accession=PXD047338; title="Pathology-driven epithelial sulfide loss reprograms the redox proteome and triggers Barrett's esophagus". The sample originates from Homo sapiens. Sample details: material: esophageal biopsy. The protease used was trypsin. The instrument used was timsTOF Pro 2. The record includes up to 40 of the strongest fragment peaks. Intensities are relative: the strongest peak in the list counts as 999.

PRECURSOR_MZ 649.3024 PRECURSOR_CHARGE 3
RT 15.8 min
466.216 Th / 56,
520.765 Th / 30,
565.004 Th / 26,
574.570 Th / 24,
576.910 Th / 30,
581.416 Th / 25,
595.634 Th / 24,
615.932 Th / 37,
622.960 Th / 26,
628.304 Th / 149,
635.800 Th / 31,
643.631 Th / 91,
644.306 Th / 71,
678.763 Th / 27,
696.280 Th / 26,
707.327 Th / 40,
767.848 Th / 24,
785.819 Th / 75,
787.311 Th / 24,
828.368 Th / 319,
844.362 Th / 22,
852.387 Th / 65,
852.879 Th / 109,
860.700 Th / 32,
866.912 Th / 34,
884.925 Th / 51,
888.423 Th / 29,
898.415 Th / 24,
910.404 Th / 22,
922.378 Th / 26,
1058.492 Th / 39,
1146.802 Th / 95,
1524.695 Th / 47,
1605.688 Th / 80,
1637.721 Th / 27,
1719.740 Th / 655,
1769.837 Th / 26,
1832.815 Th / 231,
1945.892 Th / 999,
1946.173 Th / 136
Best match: unassigned